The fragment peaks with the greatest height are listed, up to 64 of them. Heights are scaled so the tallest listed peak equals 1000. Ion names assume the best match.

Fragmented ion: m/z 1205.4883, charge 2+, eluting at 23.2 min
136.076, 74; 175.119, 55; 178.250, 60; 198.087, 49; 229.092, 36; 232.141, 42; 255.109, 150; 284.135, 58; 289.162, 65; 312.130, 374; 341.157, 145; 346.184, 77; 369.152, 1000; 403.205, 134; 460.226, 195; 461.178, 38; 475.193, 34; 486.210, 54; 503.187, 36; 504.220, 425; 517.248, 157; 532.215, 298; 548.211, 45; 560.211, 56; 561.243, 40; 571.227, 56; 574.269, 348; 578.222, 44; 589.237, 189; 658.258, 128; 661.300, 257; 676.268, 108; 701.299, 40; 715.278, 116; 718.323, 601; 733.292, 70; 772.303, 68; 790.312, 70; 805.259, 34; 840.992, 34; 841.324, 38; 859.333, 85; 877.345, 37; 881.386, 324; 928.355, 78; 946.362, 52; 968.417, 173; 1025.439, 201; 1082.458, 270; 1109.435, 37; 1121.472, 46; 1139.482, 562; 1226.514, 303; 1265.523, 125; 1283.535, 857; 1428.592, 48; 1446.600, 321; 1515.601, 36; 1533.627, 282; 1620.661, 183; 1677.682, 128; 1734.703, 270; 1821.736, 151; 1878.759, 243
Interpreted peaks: {"y1+": 175.119, "y2+": 232.141, "y3+": 289.162, "y4+": 346.184, "y5+": 403.205, "y6+": 460.226, "y7+": 517.248, "y8+": 574.269, "y9+": 661.300, "y10+": 718.323, "y11+": 881.386, "y12+": 968.417, "y13+": 1025.439, "y14+": 1082.458, "y15+": 1139.482, "y16+": 1226.514, "y17+": 1283.535, "y18+": 1446.600, "y19+": 1533.627, "y20+": 1620.661, "y21+": 1677.682, "y22+": 1734.703, "y23+": 1821.736, "y24+": 1878.759, "b3+": 198.087, "b4+": 255.109, "b5+": 312.130, "b6+": 369.152, "b7+": 532.215, "b8+": 589.237, "b9+": 676.268, "b10+": 733.292, "b11+": 790.312, "b12+": 877.345, "y10-NH3+": 701.299, "y15-H2O+": 1121.472, "y15-H2O++": 561.243, "y17-H2O+": 1265.523, "y18-H2O+": 1428.592, "b8-H2O+": 571.227, "b9-H2O+": 658.258, "b10-H2O+": 715.278, "b11-H2O+": 772.303, "b12-H2O+": 859.333, "b13-H2O+": 946.362, "b14-H2O+": 1109.435, "a5+": 284.135, "a6+": 341.157, "a7+": 504.220, "internal-GGGG": 229.092, "imm Y": 136.076}
Best candidate: (+26)-GGGGGGYGSGGSSYGSGGGSYGSGGGGGGGR
Estimated probability: 90%
Other candidates: n/a
Precursor mass error: +0.8 ppm | Matched intensity: 95% | Bond coverage: 28 of 30 | Species: Homo sapiens | Measured neutral mass: 2408.962 Da | Order not shown by the fragments: G1-G3

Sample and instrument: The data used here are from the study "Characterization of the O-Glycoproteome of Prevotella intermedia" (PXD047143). Sample from Prevotella intermedia ATCC 25611 = DSM 20706. Protease: trypsin. Instrument = Orbitrap Fusion Lumos.